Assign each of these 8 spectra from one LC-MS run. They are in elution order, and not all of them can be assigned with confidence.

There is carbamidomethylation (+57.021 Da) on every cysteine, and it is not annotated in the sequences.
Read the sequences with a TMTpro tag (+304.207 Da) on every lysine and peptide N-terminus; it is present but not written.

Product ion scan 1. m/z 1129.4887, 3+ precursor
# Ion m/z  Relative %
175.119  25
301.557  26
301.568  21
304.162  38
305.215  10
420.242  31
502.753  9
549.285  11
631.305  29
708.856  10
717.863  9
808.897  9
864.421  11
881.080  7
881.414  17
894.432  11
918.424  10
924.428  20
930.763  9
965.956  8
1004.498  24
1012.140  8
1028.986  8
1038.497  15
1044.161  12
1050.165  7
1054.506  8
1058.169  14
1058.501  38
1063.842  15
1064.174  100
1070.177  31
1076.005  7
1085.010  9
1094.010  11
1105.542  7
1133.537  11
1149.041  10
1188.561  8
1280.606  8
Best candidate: DEPSRDEPSQEAERAPS[Phospho]QPPS[Phospho]PTEER selected as M+1
Assignment confidence: 55%
Next best: DEPSRDEPSQEAERAPS[Phospho]Q[Deamidated]PPS[Phospho]PTEER (20%); DEPSRDEPS[Phospho]QEAERAPSQPPS[Phospho]PTEER selected as M+1 (10%)
Source protein: Gem-associated protein 5 (Gemin5, Q8BX17)
Protein positions: 1394-1419
Organism: Mus musculus
Neutral mass: 3385.444 Da (M+1 peak)
Labelled peaks (top candidate):
mz,ion
304.162,y2
420.242,b1
631.305,y5
175.119,y1
1004.498,b6
549.285,b2
1133.537,b7
894.432,y8-H3PO4
305.215,tag ion
502.753,b6 2+
965.956,b14 2+
1105.542,a7

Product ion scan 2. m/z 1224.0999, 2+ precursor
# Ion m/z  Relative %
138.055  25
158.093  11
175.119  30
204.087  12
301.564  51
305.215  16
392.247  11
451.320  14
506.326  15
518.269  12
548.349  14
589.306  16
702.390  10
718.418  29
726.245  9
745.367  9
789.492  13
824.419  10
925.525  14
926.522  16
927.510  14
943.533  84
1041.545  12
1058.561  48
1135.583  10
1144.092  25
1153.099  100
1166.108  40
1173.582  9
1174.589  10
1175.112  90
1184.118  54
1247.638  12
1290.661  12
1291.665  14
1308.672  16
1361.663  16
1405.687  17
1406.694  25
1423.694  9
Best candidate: SRTS[Phospho]VQTEDDQLIAGQSAR selected as M+1
Assignment confidence: 55%
Next best: SRT[Phospho]SVQTEDDQLIAGQSAR selected as M+1 (20%); SRTSVQT[Phospho]EDDQLIAGQSAR selected as M+1 (15%)
Localization is not certain.
Neutral mass: 2446.185 Da (M+1 peak)
Labelled peaks (top candidate):
mz,ion
943.533,y9
1058.561,y10
175.119,y1
718.418,b4-H3PO4
1406.694,b10-H3PO4 isotope
1405.687,b10-H3PO4
305.215,tag ion
926.522,y9-H2O isotope
589.306,y6
925.525,y9-H2O
548.349,b2
1291.665,b9-H3PO4 isotope
518.269,y5
1290.661,b9-H3PO4
158.093,y1-NH3
392.247,b1
702.390,y7
1174.589,y11 isotope
1173.582,y11

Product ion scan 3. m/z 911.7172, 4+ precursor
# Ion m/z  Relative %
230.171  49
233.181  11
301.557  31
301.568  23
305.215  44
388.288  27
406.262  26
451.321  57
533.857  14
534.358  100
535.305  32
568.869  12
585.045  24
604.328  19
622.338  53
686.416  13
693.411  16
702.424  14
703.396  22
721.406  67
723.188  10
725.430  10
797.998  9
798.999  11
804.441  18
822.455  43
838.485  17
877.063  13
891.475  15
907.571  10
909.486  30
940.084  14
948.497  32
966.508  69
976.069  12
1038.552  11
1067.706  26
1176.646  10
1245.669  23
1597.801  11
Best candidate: TESVTSGPLS[Phospho]PEGS[Phospho]PSKS[Phospho]PSKK
Assignment confidence: 95%
Precursor error: +1.5 ppm
Share of listed intensity explained: 69%
Source protein: Beta-adducin (Add2, Q9QYB8)
Protein positions: 683-704
Organism: Mus musculus
Neutral mass: 3642.840 Da
Labelled peaks:
mz,ion
534.358,y4 2+
966.508,b7
721.406,b4
451.321,y1
622.338,b3
305.215,tag ion
822.455,b5
948.497,b7-H2O
535.305,b2
909.486,b6
406.262,b1
1067.706,y4
1245.669,b10-H3PO4
703.396,b4-H2O
604.328,b3-H2O
804.441,b5-H2O
693.411,a4
891.475,b6-H2O
877.063,y8-H3PO4 2+
568.869,y5-H3PO4 2+
1176.646,b9

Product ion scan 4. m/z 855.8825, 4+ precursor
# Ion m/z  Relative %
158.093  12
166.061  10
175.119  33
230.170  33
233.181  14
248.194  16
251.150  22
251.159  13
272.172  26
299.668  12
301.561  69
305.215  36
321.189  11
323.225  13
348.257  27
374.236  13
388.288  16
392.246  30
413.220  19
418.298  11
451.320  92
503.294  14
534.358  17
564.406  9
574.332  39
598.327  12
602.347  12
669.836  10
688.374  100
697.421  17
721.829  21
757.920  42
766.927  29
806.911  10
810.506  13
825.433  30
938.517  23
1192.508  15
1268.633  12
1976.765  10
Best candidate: SHS[Phospho]ANDSEEFFREDDSGADLHNATNLR selected as M+2
Assignment confidence: 65%
Next best: S[Phospho]HSANDSEEFFREDDSGADLHNATNLR selected as M+2 (15%)
Localization is not certain.
Neutral mass: 3419.501 Da (M+2 peak)
Labelled peaks (top candidate):
mz,ion
688.374,y6
574.332,y5
305.215,tag ion
175.119,y1
825.433,y7
392.246,b1
938.517,y8
413.220,y7 2+
503.294,y4
299.668,b3-H3PO4 2+
158.093,y1-NH3
1268.633,y12
598.327,b3-H3PO4

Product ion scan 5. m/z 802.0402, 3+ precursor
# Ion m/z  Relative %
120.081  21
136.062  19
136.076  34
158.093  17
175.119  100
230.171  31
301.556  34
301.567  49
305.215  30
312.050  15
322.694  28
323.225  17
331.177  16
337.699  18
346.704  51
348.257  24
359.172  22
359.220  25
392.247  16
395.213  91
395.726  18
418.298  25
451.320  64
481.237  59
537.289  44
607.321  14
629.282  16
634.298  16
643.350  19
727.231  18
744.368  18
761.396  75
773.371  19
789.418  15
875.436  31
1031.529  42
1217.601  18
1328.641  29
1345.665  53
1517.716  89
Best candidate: SGS[Phospho]RN[Deamidated]GDQWGVNPGGFVER
Assignment confidence: 90%
Precursor error: +2.4 ppm
Share of listed intensity explained: 58%
Source protein: Ankyrin repeat and sterile alpha motif domain-containing protein 1B (Anks1b, Q8BIZ1)
Protein positions: 694-712
Organism: Mus musculus
Neutral mass: 2403.099 Da
Labelled peaks:
mz,ion
175.119,y1
395.213,b5-H3PO4 2+
1517.716,y14
761.396,y7
481.237,b7-H3PO4 2+
1345.665,y12
1031.529,y10
875.436,y8
305.215,tag ion
1328.641,y12-NH3
359.172,internal PGGF
120.081,imm F
773.371,b12-H3PO4 2+
337.699,b4-H3PO4 2+
744.368,y7-NH3
1217.601,y11
158.093,y1-NH3
392.247,b1
789.418,b5-H3PO4
607.321,y5

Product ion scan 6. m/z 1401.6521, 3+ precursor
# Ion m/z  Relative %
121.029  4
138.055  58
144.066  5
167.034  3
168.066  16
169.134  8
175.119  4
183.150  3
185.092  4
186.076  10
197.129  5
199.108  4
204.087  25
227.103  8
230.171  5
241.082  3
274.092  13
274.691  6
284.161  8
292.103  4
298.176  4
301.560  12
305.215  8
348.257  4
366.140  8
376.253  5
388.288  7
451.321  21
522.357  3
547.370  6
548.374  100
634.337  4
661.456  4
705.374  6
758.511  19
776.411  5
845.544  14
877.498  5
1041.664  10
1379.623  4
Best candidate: AEEAASASADGDPSGEEEEPEVTSS[Phospho]DTGAPVSPLPK selected as M+1
Assignment confidence: 20%
Next best: AEEAASASADGDPSGEEEEPEVTS[Phospho]SDTGAPVSPLPK selected as M+1 (20%); AEEAASASADGDPSGEEEEPEVTSSDT[Phospho]GAPVSPLPK selected as M+1 (20%); AEEAASASADGDPS[Phospho]GEEEEPEVTSSDTGAPVSPLPK selected as M+1 (15%)
Localization is not certain.
Neutral mass: 4201.934 Da (M+1 peak)
Labelled peaks (top candidate):
mz,ion
548.374,y2
451.321,y1
758.511,y4
845.544,y5
1041.664,y7
284.161,internal PVS
169.134,internal PV-CO
305.215,tag ion
227.103,internal EP
274.691,y2 2+
705.374,b4
197.129,internal PV
376.253,b1
776.411,b5
634.337,b3
298.176,internal SPL
185.092,internal PS
348.257,a1
199.108,internal EP-CO
1379.623,b12
661.456,y3

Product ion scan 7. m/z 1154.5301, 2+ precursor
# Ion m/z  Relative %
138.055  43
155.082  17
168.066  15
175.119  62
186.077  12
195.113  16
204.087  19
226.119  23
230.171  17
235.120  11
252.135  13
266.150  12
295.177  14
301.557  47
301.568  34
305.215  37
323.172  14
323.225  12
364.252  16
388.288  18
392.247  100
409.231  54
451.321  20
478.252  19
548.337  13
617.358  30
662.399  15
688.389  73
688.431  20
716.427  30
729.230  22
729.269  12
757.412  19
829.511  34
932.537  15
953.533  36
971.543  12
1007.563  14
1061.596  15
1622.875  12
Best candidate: SPQVLYS[Phospho]PVS[Phospho]PLS[Phospho]PHR
Assignment confidence: 55%
Next best: SPQVLY[Phospho]S[Phospho]PVSPLS[Phospho]PHR (40%)
Localization is not certain.
Source protein: Protein bassoon (Bsn, O88737)
Protein positions: 2799-2814
Organism: Mus musculus
Neutral mass: 2307.046 Da
Labelled peaks (top candidate):
mz,ion
392.247,b1
688.389,y6-H3PO4
175.119,y1
409.231,y3
305.215,tag ion
829.511,b5
617.358,b3
716.427,b4
226.119,internal PQ
688.431,a4
478.252,y4-H3PO4
364.252,a1
1061.596,b7-H3PO4
235.120,internal PH

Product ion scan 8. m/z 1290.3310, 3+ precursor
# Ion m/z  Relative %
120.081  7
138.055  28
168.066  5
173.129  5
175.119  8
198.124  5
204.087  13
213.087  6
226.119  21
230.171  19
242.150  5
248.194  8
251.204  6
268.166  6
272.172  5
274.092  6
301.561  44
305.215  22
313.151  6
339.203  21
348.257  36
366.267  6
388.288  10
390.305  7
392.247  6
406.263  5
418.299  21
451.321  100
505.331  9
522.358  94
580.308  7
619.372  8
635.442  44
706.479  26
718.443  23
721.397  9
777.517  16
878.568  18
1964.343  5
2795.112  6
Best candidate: LSNVS[Phospho]SSGSINLLES[Phospho]PQLATLAEDVTAALAK selected as M+1
Assignment confidence: 15%
Next best: LSNVS[Phospho]S[Phospho]SGSIN[Deamidated]LLESPQLATLAEDVTAALAK (15%); LSNVSS[Phospho]SGSINLLES[Phospho]PQLATLAEDVTAALAK selected as M+1 (15%); LSNVSSS[Phospho]GSINLLES[Phospho]PQLATLAEDVTAALAK selected as M+1 (10%)
Neutral mass: 3867.971 Da (M+1 peak)
Labelled peaks (top candidate):
mz,ion
451.321,y1
522.358,y2
635.442,y3
706.479,y4
718.443,b4
305.215,tag ion
226.119,internal PQ
418.299,b1
339.203,internal PQL
878.568,y6
777.517,y5
505.331,b2
619.372,b3
390.305,a1
198.124,internal PQ-CO
242.150,internal QL

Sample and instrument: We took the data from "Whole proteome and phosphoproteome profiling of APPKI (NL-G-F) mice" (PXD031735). Sample origin: Mus musculus. Brain proteome and phosphoproteome of APP knock-in (NL-G-F) mice were profiled with TMT labelling and compared with wild type controls to understand molecular changes in amyloid pathology. The sample: material: brain. The sample was digested using trypsin. Acquisition details: instrument Q Exactive HF, fragmentation HCD.